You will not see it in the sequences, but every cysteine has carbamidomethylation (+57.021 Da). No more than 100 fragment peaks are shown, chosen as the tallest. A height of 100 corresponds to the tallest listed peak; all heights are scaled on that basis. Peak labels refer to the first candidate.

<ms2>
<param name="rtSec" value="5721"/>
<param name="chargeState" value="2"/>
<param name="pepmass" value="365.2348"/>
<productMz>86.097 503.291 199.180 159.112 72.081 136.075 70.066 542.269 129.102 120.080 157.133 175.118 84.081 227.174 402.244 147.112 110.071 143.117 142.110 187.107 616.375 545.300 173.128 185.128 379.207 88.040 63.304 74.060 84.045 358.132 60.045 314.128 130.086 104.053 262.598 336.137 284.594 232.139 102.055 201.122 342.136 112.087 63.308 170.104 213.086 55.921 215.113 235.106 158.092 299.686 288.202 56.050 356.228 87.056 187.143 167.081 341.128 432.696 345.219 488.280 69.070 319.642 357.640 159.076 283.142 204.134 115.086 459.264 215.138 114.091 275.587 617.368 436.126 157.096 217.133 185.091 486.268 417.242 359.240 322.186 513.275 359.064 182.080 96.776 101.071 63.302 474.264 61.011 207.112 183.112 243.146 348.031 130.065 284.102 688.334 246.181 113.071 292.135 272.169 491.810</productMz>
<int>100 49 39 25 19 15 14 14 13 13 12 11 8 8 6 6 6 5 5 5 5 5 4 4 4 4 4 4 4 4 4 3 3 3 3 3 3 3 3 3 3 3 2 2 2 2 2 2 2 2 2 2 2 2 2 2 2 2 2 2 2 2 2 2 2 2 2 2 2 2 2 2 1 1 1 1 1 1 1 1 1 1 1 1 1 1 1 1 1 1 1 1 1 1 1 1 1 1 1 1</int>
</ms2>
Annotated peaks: 175.118 = y1 +R, 232.139 = y2 +G, 345.219 = y3 +I, 402.244 = y4 +G, 503.291 = y5 +T, 616.375 = y6 +I, 227.174 = b2 +LI, 158.092 = y1-NH3, 215.113 = y2-NH3, 486.268 = y5-NH3, 243.146 = y5-H2O²⁺, 299.686 = y6-H2O²⁺, 199.180 = a2, 356.228 = precursor-H2O²⁺, 159.076 = int(TG), 187.143 = int(IT-CO), 215.138 = int(IT), 74.060 = imm. T, 86.097 = imm. L/I, 112.087 = imm. R-NH3
Best candidate: LITGIGR (confidence 99%)
Elemental formula: C32H60N10O9; Calculated mass: 728.4545 Da; Mass error: +0.8 ppm; Matched intensity: 45%; Bond coverage: 6 of 6; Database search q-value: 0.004; Neutral mass: 728.455 Da; Order taken from the database: none

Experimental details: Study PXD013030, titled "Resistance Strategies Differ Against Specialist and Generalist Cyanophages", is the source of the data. Experimental condition: organism: Synechococcus; treatment: cyanophage infection. Cleaved with trypsin. Instrument: Q Exactive (fragmentation by HCD).